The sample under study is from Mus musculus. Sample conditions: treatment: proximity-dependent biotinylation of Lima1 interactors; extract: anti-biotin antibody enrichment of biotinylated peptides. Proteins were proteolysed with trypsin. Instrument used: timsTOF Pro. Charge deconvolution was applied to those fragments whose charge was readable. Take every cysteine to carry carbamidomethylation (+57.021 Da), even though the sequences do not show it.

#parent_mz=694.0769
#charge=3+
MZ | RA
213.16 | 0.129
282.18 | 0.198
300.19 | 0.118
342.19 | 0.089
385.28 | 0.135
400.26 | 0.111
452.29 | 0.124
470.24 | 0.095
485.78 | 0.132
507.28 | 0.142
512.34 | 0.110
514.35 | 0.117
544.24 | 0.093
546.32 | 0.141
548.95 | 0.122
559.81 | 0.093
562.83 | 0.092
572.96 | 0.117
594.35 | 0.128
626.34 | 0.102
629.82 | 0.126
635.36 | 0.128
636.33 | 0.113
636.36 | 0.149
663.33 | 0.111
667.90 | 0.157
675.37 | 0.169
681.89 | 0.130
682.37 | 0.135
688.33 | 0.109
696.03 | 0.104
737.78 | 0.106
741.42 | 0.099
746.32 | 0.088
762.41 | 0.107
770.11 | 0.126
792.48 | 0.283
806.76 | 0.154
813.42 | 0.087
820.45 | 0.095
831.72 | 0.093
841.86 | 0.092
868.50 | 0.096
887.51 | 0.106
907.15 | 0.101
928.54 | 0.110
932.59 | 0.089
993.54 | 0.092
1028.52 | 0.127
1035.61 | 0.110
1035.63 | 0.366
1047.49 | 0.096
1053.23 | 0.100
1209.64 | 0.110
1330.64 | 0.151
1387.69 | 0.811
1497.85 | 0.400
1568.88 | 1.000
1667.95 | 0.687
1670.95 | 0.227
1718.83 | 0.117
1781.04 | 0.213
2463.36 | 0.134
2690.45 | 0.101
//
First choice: LSVLVAYEGLPLHLALFPK (prob. 90%)
PTMs: none; Precursor mass error: -2.1 ppm; Cleavages seen: 6 of 18; Protein match: Ubiquitin carboxyl-terminal hydrolase 34 (Usp34, Q6ZQ93); Observed mass: 2079.209 Da
Matched peaks: 1035.63 [y9] | 667.90 [y12²⁺] | 1497.85 [y13] | 1568.88 [y14] | 1667.95 [y15] | 1781.04 [y16] | 594.35 [y16³⁺] | 300.19 [b3] | 512.34 [b5] | 282.18 [b3-H2O]